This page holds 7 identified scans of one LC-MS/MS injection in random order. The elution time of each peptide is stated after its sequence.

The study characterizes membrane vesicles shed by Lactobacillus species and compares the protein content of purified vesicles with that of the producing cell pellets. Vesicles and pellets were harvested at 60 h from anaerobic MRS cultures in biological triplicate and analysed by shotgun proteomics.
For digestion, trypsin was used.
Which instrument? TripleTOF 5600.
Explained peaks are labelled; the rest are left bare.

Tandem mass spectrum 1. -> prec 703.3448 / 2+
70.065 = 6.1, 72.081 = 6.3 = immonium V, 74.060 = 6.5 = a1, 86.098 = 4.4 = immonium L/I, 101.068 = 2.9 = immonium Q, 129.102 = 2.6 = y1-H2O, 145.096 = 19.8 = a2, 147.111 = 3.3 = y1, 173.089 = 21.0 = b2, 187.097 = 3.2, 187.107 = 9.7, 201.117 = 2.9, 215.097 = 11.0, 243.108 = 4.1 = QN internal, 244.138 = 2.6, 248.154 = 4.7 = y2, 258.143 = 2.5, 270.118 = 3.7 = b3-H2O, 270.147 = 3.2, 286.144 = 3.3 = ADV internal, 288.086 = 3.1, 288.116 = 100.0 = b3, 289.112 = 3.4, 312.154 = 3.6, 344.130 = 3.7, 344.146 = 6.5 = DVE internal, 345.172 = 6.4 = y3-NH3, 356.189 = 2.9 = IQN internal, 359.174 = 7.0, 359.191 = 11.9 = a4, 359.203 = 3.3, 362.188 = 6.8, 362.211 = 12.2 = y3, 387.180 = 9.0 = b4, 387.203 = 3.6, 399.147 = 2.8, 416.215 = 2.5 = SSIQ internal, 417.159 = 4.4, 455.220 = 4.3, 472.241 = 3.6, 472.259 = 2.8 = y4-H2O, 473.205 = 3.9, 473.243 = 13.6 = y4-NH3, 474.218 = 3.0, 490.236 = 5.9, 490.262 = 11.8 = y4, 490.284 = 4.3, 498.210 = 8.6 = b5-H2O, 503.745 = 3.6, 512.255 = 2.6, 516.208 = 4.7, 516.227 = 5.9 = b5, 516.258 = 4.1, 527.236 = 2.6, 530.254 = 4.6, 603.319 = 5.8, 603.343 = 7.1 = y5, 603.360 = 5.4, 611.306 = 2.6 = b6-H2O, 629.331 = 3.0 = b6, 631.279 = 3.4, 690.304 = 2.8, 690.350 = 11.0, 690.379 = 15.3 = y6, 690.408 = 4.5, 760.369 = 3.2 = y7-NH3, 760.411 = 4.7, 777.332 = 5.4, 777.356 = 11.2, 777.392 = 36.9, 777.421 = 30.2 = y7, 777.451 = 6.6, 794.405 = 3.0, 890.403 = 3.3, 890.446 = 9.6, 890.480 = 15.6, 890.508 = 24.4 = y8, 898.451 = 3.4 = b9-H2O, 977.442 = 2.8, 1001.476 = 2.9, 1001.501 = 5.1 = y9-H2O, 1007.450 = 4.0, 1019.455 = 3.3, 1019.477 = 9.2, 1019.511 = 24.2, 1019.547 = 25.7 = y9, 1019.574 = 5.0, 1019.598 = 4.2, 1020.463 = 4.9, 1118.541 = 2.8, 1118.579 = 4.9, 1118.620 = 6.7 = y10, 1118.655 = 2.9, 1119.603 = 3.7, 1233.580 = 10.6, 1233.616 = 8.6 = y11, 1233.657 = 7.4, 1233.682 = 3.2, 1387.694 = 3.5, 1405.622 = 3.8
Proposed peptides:
- TADVELSSIQNTK: confident
Retention time: 54.5 min

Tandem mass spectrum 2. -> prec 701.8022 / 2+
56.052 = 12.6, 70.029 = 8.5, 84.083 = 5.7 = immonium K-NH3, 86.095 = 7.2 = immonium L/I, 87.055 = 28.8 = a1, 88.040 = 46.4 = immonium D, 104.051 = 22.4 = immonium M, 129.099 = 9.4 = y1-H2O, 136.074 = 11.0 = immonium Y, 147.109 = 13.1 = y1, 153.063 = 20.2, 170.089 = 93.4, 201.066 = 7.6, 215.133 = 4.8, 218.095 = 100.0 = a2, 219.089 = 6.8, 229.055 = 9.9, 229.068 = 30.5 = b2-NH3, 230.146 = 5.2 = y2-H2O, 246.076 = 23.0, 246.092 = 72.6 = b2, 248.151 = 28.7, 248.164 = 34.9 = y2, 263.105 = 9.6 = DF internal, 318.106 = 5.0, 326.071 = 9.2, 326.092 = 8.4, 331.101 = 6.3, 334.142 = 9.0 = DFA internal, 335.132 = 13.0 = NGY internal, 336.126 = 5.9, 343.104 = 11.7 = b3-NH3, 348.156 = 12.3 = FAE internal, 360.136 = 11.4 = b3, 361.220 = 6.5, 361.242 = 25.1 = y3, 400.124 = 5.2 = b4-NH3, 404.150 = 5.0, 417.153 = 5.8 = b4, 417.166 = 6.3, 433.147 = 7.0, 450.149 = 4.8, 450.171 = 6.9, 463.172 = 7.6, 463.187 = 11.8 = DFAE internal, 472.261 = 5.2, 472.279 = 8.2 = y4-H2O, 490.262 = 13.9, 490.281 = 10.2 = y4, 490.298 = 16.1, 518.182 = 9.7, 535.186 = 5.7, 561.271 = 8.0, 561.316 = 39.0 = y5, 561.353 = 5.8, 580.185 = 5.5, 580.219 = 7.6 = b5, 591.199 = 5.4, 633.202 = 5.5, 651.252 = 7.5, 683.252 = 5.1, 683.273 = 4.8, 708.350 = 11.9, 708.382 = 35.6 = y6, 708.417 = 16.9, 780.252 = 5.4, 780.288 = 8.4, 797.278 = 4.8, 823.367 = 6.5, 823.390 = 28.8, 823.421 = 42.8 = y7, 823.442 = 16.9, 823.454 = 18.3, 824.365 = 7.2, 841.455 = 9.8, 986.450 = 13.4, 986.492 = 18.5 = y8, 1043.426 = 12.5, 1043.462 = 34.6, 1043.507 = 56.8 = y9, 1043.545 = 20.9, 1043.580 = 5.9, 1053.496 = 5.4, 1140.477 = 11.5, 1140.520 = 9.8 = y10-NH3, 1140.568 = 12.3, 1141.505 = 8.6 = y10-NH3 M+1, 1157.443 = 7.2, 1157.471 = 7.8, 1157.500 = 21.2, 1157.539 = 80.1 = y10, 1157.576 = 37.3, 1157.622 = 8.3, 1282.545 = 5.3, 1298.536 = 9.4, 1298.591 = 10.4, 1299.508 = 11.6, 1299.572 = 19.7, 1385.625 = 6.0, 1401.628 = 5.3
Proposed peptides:
- NMNGYDFAEITK: confident
Retention time: 63.8 min

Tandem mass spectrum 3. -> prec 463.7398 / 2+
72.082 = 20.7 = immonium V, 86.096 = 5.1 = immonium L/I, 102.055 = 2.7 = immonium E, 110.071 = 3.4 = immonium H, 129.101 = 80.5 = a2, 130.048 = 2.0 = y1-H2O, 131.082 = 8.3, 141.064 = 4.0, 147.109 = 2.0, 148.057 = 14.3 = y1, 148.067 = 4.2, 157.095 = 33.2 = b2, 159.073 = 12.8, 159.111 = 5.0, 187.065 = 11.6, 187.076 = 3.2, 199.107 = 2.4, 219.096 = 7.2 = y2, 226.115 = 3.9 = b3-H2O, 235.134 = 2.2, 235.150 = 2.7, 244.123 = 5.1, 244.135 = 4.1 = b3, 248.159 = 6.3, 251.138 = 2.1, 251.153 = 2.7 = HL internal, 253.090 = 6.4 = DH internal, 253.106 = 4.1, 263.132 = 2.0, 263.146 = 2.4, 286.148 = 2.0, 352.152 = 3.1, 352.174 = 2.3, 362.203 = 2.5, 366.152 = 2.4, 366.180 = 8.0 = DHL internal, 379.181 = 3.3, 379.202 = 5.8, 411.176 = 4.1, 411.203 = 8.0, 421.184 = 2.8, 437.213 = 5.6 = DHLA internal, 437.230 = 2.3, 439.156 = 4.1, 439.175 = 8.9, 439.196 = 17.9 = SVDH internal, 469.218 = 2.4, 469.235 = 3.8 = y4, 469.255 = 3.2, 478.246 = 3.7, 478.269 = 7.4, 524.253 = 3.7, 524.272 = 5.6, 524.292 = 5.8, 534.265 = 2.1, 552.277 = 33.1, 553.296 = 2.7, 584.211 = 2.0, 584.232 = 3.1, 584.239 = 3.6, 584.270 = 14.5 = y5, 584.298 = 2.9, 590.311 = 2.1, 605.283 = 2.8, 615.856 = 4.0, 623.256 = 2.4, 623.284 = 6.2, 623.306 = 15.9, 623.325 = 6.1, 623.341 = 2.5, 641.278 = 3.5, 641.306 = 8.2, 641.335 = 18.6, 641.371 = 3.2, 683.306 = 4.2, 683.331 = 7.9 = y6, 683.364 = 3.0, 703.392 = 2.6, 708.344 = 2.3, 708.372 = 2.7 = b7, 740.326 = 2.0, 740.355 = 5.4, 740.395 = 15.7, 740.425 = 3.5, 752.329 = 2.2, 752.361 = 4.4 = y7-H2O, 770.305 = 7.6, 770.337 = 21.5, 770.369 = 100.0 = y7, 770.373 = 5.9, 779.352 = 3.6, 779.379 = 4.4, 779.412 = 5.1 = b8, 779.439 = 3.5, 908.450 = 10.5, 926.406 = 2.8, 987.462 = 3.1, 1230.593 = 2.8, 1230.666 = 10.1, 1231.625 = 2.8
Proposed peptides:
- GVSVDHLAE: confident
Retention time: 52.4 min

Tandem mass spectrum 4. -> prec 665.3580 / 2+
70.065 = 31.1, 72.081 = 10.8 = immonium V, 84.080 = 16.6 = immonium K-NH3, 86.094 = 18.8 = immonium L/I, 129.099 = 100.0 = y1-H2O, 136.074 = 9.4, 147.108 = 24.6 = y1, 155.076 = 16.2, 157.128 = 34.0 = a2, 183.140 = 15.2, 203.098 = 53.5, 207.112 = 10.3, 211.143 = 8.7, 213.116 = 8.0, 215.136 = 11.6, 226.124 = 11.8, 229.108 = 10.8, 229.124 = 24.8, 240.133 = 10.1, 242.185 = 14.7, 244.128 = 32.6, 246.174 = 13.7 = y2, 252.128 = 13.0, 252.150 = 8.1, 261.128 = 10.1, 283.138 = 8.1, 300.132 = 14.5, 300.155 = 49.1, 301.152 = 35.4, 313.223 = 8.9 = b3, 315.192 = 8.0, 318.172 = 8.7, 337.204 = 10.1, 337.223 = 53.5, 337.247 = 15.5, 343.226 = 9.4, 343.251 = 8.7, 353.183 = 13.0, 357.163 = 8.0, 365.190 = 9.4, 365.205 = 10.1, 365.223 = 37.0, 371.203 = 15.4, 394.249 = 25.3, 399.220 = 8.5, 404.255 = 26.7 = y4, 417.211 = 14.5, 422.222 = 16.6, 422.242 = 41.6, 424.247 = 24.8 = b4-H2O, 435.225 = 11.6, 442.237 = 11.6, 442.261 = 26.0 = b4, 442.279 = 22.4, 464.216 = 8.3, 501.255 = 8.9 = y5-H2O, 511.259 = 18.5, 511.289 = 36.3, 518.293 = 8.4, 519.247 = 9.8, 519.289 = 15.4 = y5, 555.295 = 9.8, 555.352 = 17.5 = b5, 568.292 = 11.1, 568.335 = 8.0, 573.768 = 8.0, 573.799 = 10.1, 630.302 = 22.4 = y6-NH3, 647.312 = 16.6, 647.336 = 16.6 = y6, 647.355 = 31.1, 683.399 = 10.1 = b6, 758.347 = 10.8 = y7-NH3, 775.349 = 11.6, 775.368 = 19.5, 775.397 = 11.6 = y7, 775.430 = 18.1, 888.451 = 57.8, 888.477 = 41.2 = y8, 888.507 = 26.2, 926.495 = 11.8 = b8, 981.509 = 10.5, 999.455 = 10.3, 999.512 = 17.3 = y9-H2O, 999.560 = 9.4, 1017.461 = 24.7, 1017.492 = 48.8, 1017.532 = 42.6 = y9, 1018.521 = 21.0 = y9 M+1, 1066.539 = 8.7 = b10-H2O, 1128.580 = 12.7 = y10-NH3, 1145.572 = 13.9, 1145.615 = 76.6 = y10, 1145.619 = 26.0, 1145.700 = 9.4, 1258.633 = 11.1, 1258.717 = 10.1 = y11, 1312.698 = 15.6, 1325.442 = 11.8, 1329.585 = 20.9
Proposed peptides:
- ALKELQQDGTVK: confident
Retention time: 50.6 min

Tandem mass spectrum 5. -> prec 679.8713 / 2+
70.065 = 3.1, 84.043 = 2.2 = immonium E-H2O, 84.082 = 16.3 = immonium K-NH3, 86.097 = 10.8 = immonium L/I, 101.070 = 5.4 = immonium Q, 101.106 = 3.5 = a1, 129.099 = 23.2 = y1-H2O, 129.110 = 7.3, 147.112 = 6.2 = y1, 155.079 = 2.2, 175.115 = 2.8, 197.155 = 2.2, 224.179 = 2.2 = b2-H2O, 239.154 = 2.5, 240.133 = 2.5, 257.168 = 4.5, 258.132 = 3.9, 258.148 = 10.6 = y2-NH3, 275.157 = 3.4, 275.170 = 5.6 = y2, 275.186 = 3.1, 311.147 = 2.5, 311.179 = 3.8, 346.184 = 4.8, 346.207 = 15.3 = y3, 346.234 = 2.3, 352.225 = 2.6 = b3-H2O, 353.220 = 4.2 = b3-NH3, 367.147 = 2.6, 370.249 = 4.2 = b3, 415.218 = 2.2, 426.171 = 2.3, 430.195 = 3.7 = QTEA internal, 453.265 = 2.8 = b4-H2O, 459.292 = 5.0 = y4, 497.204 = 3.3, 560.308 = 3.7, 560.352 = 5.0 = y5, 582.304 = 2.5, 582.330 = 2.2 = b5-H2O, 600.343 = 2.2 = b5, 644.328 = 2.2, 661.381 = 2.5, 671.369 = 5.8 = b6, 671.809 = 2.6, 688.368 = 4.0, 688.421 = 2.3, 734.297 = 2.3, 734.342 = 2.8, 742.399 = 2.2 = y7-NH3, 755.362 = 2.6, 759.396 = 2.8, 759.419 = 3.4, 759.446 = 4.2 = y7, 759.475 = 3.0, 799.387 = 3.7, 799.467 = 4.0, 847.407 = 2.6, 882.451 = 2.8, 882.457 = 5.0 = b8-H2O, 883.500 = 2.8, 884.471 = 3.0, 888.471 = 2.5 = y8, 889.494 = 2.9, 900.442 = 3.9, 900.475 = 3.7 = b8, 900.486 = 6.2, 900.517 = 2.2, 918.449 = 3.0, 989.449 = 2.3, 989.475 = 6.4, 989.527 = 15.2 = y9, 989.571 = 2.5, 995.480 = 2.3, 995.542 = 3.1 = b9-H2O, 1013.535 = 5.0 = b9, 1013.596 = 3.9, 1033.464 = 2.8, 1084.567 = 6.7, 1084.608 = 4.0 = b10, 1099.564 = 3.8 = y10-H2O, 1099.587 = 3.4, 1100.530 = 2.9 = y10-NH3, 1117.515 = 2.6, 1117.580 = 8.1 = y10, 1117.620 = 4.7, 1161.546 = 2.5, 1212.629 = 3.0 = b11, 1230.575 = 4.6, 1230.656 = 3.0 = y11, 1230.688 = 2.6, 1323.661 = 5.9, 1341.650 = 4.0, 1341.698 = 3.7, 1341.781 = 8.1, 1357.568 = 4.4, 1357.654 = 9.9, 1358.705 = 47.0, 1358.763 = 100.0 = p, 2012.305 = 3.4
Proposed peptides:
- KLQTEAQTIAQK: confident
Further peaks fit a co-eluting peptide: QAQDAIEEEATR, 2+, precursor 680.81. Ions: 175.12 y1; 847.41 y7; 918.45 y8; 1033.46 y9; 1161.55 y10
Retention time: 49.7 min

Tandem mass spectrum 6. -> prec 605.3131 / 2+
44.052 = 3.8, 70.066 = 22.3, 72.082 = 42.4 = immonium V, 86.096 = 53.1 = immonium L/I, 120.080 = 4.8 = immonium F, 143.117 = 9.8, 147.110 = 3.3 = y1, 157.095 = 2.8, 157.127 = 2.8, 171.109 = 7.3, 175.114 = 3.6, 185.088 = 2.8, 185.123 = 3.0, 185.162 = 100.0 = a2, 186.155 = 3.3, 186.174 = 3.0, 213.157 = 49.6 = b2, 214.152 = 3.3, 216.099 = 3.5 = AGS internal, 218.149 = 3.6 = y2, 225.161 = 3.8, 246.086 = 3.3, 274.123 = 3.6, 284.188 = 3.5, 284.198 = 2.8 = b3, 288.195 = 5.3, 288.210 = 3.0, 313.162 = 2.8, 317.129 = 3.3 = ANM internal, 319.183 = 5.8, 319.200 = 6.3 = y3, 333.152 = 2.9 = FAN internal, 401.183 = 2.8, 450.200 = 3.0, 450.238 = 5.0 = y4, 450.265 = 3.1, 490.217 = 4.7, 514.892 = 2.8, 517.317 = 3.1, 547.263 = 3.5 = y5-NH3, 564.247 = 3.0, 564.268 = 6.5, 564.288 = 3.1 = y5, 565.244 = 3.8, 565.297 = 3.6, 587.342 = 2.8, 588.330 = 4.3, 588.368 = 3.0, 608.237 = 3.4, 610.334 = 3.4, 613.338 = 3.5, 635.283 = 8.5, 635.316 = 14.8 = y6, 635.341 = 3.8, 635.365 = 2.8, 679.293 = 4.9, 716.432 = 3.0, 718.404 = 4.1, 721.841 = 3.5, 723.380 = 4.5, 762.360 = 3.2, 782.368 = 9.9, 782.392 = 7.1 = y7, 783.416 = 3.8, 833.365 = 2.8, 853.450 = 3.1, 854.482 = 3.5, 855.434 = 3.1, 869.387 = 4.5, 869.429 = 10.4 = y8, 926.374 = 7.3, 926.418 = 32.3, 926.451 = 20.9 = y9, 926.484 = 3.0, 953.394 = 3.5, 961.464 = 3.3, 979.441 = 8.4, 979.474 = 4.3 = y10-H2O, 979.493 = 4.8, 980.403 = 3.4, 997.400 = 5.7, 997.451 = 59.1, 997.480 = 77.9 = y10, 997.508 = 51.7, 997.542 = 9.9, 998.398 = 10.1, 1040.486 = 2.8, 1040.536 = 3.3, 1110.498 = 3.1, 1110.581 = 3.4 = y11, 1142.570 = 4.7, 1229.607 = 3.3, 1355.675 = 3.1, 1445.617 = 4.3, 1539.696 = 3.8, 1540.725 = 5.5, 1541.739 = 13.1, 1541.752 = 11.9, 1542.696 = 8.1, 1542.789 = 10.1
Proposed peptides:
- VIAGSFANMTAK: confident
Retention time: 58.8 min

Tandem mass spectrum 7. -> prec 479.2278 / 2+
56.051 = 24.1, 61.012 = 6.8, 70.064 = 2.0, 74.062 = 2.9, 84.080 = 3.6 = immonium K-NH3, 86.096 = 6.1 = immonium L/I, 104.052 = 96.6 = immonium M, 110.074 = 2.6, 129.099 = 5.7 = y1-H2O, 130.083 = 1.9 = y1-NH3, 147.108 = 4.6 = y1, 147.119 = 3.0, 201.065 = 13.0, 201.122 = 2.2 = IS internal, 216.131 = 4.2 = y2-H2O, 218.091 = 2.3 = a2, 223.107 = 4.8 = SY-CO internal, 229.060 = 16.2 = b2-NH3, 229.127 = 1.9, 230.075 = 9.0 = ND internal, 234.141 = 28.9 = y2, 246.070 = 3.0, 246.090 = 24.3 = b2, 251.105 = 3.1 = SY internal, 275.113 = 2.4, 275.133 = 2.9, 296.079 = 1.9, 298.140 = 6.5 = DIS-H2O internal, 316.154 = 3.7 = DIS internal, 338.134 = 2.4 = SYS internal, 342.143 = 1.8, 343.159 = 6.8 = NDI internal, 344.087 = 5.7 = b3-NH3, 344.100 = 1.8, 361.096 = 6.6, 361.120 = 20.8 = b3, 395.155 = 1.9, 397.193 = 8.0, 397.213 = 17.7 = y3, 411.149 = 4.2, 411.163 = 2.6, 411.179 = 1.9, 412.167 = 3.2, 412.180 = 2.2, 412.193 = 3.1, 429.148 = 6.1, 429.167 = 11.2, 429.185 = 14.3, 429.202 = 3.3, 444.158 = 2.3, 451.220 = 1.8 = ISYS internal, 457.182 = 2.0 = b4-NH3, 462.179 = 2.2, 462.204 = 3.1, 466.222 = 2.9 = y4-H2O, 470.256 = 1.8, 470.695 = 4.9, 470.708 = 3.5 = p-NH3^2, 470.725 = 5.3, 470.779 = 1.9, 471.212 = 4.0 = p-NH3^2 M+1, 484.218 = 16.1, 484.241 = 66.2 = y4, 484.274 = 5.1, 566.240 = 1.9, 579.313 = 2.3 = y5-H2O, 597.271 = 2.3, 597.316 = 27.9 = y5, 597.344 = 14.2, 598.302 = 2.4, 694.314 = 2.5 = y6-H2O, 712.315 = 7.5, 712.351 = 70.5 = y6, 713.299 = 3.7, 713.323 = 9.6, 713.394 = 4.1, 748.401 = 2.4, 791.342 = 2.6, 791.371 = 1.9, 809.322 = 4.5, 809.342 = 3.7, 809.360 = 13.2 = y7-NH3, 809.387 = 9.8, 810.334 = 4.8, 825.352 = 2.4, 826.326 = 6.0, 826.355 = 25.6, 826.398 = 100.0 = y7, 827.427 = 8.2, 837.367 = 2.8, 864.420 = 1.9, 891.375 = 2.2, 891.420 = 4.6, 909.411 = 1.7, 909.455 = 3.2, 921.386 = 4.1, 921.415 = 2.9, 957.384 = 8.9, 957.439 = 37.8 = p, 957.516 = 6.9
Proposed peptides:
- MNDISYSK: confident
Retention time: 46.0 min